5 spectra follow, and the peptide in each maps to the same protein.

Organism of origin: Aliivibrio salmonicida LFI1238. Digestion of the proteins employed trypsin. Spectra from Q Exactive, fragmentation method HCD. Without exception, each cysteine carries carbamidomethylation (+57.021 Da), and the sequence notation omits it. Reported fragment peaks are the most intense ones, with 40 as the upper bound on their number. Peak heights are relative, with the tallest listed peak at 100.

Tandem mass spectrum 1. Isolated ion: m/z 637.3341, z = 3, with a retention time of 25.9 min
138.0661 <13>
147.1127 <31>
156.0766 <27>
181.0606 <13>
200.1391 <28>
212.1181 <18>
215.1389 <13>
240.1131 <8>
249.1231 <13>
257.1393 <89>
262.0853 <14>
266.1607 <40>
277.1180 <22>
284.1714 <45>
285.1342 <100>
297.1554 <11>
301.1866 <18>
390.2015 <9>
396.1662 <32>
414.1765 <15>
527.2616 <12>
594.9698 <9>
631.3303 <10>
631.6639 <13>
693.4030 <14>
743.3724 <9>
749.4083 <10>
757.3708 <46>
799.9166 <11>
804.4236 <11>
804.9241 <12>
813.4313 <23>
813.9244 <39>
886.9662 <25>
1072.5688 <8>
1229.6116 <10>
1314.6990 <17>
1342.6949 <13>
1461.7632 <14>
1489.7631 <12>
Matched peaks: 147.1127 y1 +K, 284.1714 y2 +H, 693.4030 y6, 813.4313 y13^2+, 886.9662 y14^2+ +F, 285.1342 b2 +HF, 414.1765 b3 +E, 527.2616 b4 +L, 757.3708 b12^2+, 266.1607 y2-H2O, 804.4236 y13-H2O^2+, 396.1662 b3-H2O, 257.1393 a2, 631.3303 p-H2O^3+, 249.1231 internal-FE-CO, 277.1180 internal-FE, 297.1554 internal-PAQ, 390.2015 internal-FEL, 631.6639 p-H2O^3+ iso1, 804.9241 y13-H2O^2+ iso1
Suggested sequence: HFELFCNLRPAQIHK (prob. 99%)

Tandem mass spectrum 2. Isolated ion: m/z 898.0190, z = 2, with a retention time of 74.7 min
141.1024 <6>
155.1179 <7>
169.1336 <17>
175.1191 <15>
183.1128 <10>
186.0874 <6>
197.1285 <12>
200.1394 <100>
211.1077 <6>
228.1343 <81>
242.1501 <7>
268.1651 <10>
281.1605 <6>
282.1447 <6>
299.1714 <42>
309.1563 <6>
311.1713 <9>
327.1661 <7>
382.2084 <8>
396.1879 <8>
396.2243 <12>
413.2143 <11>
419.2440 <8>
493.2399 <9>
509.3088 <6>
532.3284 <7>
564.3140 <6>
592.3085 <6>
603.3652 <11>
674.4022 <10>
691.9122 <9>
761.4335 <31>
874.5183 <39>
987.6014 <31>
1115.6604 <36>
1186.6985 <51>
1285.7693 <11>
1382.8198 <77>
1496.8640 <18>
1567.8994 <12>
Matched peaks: 175.1191 y1 +R, 419.2440 y3 +ML, 532.3284 y4 +L, 603.3652 y5 +A, 674.4022 y6 +A, 761.4335 y7 +S, 874.5183 y8 +L, 987.6014 y9 +I, 1115.6604 y10 +Q, 1186.6985 y11 +A, 1285.7693 y12 +V, 1382.8198 y13 +P, 691.9122 y13^2+, 1496.8640 y14 +N, 1567.8994 y15 +A, 228.1343 b2 +NI, 299.1714 b3 +A, 413.2143 b4 +N, 211.1077 b2-NH3, 281.1605 b3-H2O, 282.1447 b3-NH3, 396.1879 b4-NH3, 493.2399 b5-NH3, 592.3085 b6-NH3, 200.1394 a2, 169.1336 internal-PV-CO, 186.0874 internal-AN, 197.1285 internal-PV, 242.1501 internal-QI, 268.1651 internal-PVA, 311.1713 internal-NPV, 382.2084 internal-ANPV, 396.2243 internal-IANP, 509.3088 internal-PVAQI
Suggested sequence: NIANPVAQILSAALMLR (prob. 99%)

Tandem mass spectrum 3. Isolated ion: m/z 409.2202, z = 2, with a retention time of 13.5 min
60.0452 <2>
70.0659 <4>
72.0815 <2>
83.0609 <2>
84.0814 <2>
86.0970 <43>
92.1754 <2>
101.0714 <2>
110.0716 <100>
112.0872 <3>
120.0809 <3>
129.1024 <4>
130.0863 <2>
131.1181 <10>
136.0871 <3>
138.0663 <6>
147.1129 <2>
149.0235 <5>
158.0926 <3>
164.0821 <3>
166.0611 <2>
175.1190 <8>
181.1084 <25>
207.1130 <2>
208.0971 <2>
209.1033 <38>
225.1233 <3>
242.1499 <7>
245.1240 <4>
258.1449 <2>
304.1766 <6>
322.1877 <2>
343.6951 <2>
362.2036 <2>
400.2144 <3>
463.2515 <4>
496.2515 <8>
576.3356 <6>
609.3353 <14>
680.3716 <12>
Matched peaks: 175.1190 y1 +R, 496.2515 y4 +SFS, 609.3353 y5 +I, 680.3716 y6 +A, 209.1033 b2 +HA, 322.1877 b3 +I, 158.0926 y1-NH3, 245.1240 y2-NH3, 304.1766 b3-H2O, 181.1084 a2, 400.2144 p-H2O^2+, 60.0452 immonium S, 86.0970 immonium L/I, 110.0716 immonium H, 112.0872 immonium R-NH3, 120.0809 immonium F
Suggested sequence: HAISFSR (prob. 99%)

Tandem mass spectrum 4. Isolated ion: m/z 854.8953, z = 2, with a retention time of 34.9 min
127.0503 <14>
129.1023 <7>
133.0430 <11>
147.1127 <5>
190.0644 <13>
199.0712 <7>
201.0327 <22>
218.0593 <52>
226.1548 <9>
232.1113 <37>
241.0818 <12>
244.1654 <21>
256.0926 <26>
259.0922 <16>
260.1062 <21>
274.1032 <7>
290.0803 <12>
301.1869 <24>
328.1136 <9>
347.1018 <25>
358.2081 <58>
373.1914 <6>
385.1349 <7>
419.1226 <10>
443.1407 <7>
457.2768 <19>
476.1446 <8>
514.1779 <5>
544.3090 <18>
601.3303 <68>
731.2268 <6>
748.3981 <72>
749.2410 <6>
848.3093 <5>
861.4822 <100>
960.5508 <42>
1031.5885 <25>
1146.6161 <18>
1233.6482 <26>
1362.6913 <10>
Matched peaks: 147.1127 y1 +K, 244.1654 y2 +P, 301.1869 y3 +G, 358.2081 y4 +G, 457.2768 y5 +V, 544.3090 y6 +S, 601.3303 y7 +G, 748.3981 y8 +F, 861.4822 y9 +L, 960.5508 y10 +V, 1031.5885 y11 +A, 1146.6161 y12 +D, 1233.6482 y13 +S, 1362.6913 y14 +E, 218.0593 b2 +GC, 347.1018 b3 +E, 476.1446 b4 +E, 749.2410 b7 +SDA, 848.3093 b8 +V, 129.1023 y1-H2O, 226.1548 y2-H2O, 731.2268 b7-H2O, 190.0644 a2, 241.0818 internal-EE-H2O, 256.0926 internal-SDA-H2O, 259.0922 internal-EE, 274.1032 internal-SDA, 290.0803 internal-CE, 419.1226 internal-CEE, 133.0430 immonium C(cam)
Suggested sequence: GCEESDAVLFGSVGGPK (prob. 99%)

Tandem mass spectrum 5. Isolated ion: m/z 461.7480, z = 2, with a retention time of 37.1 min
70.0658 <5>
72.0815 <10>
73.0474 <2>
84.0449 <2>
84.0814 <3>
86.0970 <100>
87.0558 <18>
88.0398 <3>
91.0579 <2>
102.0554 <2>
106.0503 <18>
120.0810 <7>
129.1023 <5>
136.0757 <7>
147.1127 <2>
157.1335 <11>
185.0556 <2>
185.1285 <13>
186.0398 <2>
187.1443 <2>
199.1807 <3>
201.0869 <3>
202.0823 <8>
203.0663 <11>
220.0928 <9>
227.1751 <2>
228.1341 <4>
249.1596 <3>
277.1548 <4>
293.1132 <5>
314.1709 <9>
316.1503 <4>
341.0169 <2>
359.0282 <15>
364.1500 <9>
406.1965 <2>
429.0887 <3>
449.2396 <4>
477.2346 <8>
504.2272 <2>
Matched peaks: 106.0503 y1 +S, 220.0928 y2 +N, 185.1285 b2 +IA, 314.1709 b3 +E, 477.2346 b4 +Y, 88.0398 y1-H2O, 202.0823 y2-H2O, 203.0663 y2-NH3, 316.1503 y3-NH3, 157.1335 a2, 449.2396 a4, 199.1807 internal-IL-CO, 201.0869 internal-AE, 227.1751 internal-IL, 228.1341 internal-LN, 249.1596 internal-YI-CO, 277.1548 internal-YI, 293.1132 internal-EY, 364.1500 internal-AEY, 406.1965 internal-EYI, 84.0449 immonium E-H2O, 86.0970 immonium L/I, 87.0558 immonium N, 102.0554 immonium E, 136.0757 immonium Y
Suggested sequence: IAEYILNS (prob. 99%)

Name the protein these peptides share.
3-isopropylmalate dehydrogenase (leuB, B6ELJ9).

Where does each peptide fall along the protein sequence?
HAISFSR (35-41), GCEESDAVLFGSVGGPK (65-81), HFELFCNLRPAQIHK (102-116), NIANPVAQILSAALMLR (295-311), IAEYILNS (356-363).

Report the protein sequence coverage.
The peptides include 64 of the 363 residues of the protein (18%).